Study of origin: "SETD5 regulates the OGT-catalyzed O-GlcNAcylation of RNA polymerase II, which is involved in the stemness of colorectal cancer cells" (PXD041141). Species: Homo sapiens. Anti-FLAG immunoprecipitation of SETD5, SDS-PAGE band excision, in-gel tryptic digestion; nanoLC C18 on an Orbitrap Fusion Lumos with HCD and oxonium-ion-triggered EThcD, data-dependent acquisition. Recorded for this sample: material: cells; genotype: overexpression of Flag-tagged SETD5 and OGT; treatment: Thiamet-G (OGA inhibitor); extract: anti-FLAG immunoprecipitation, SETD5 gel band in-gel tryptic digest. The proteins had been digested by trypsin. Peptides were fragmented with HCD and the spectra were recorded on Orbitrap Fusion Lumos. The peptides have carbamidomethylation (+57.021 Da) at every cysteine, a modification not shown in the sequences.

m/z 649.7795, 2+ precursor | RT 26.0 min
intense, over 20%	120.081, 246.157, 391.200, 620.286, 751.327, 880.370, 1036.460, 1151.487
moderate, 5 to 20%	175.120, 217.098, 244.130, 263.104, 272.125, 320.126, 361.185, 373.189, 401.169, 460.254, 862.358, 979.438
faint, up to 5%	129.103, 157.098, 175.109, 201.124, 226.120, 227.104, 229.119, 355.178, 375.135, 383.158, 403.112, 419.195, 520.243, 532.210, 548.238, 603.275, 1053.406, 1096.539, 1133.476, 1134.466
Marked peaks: y1 at 175.120, y2 at 246.157, y3 at 361.185, y4 at 460.254, y5 at 620.286, y6 at 751.327, y7 at 880.370, y8 at 979.438, y9 at 1036.460, y10 at 1151.487, b2 at 263.104, b3 at 320.126, b4 at 419.195, b5 at 548.238, b9 at 1053.406, y7-H2O at 862.358, y10-H2O at 1133.476, y10-NH3 at 1134.466, a4 at 391.200, a5 at 520.243, internal-GV-CO at 129.103, internal-GV at 157.098, internal-VE-CO at 201.124, internal-VE at 229.119, internal-N[Deamidated]GV at 272.125, internal-CVD at 375.135, internal-N[Deamidated]GVE at 401.169, Imm-F at 120.081
Peptide candidates: {"FN[Deamidated]GVEMCVDAR": "almost certain"}
Modifications: deamidation on N2; Elemental formula: C53H83N15O19S2; Precursor error: +1.0 ppm; Bond coverage: 10 of 10; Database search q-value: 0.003; Neutral mass: 1297.544 Da; Order not shown by the fragments: none